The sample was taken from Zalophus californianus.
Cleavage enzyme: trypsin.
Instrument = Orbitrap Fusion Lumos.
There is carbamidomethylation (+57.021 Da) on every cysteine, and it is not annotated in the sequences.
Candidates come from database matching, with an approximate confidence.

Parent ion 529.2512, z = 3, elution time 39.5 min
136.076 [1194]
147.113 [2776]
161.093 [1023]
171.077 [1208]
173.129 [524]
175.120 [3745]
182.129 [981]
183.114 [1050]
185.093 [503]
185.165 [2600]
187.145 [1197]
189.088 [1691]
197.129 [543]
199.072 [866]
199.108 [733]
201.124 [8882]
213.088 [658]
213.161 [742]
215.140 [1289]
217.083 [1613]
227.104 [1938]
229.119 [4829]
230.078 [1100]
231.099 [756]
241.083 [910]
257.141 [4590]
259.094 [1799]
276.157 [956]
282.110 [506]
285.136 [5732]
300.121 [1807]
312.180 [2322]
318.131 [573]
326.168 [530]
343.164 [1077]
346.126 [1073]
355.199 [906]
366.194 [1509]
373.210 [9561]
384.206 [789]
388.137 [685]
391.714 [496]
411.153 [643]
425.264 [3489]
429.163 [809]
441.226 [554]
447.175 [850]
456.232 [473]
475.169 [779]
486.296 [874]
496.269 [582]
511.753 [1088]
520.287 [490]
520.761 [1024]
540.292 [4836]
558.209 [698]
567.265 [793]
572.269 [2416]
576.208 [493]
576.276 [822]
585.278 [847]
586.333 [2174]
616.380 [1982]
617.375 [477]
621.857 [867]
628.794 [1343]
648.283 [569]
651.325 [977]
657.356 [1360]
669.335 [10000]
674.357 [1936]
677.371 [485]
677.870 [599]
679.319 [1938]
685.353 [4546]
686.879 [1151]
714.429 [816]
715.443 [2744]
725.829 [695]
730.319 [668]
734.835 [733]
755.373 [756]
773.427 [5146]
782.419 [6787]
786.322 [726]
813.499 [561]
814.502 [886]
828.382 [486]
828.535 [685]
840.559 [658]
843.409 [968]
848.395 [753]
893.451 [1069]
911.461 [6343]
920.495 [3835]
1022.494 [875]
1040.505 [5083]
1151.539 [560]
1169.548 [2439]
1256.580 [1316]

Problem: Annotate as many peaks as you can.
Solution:
161.093 → internal-TS-CO
171.077 → internal-TS-H2O
175.120 → y1
189.088 → internal-TS
199.072 → internal-SE-H2O
201.124 → a2
213.088 → internal-ET-H2O
217.083 → internal-SE
229.119 → b2
231.099 → internal-ET
241.083 → internal-EE-H2O
259.094 → internal-EE
300.121 → internal-ETS-H2O
312.180 → y2
318.131 → internal-ETS
326.168 → y5-H2O 2+
346.126 → internal-SEE
388.137 → internal-EEE
391.714 → y6 2+
425.264 → y3
447.175 → internal-ETSE
456.232 → y7 2+
475.169 → internal-SEEE
511.753 → y8-H2O 2+
520.761 → y8 2+
540.292 → y4
576.276 → y9-H2O 2+
585.278 → y9 2+
628.794 → y10 2+
651.325 → y5-H2O
669.335 → y5
679.319 → y11 2+
734.835 → y12-H2O 2+
782.419 → y6
786.322 → b7-H2O
893.451 → y7-H2O
911.461 → y7
1022.494 → y8-H2O
1040.505 → y8
1151.539 → y9-H2O
1169.548 → y9
1256.580 → y10

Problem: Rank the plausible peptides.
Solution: VETSEEEIEDLHR
Confidence: 99%
Competing matches: none close
Probably mixed in: HFVGMLPEK/2 at m/z 529.28, with y1 147.113, y2 276.157, b2 285.136, y3 373.210, b3 384.206, b4 441.226, y4 486.296, b5 572.269, y6 674.357, b6 685.353, y7 773.427, y8 920.495